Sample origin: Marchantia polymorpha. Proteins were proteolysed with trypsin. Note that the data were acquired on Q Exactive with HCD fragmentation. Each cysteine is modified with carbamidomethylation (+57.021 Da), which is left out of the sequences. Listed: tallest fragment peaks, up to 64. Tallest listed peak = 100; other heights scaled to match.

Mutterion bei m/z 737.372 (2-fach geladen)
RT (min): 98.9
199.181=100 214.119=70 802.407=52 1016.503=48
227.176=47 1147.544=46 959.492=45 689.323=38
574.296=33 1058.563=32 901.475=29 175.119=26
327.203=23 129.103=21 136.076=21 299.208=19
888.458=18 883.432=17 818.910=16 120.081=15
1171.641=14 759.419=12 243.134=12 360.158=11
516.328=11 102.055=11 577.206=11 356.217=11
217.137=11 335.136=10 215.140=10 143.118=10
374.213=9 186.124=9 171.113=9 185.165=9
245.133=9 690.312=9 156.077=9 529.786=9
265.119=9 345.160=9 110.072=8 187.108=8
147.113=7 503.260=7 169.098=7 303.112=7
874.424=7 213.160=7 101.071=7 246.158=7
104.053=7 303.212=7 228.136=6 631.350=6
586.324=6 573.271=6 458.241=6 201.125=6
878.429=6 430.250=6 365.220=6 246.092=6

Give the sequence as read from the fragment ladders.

With a charge of 2+, the precursor at m/z 737.372 amounts to 1472.729 Da as a neutral molecule.

y ladder, starting at 19.018 for water plus a proton, read from the C-terminus:
y1 175.119: +156.101 = R
y2 246.158: +71.039 = A
y3 374.213: +128.055 = Q
y4 503.260: +129.047 = E
y5 574.296: +71.036 = A
y6 689.323: +115.027 = D
y7 802.407: +113.084 = L/I
y8 901.475: +99.068 = V
y9 1016.503: +115.028 = D
y10 1147.544: +131.041 = M
From the final y ion to the full peptide (MH+): 326.19 = a stretch of undetermined residues

Reading the b ions from the N-terminus, with a proton (1.007) as the start:
b? 214.119: +213.112 = a gap that fits G + R, or N + V (order open)
b? 327.203: +113.084 = L/I
b? 458.241: +131.038 = M
b? 573.271: +115.030 = D

What the steps support is (213.112 Da)LMDVLDAEQAR; they leave the rest open. Mass does not tell L from I, so L stands for either.

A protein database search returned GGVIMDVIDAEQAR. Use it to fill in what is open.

GGV weighs 213.111, for the gap of 213.112.
Its calculated mass is 1472.729 Da, and the precursor gives 1472.729.

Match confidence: 0.99
Assigned peaks:
m/z 175.119: y1
m/z 246.158: y2
m/z 374.213: y3
m/z 503.260: y4
m/z 574.296: y5
m/z 689.323: y6
m/z 802.407: y7
m/z 901.475: y8
m/z 1016.503: y9
m/z 1147.544: y10
m/z 214.119: b3
m/z 327.203: b4
m/z 458.241: b5
m/z 573.271: b6
m/z 186.124: a3
m/z 299.208: a4
m/z 430.250: a5
m/z 360.158: int IMD
m/z 101.071: imm. Q
m/z 102.055: imm. E
m/z 104.053: imm. M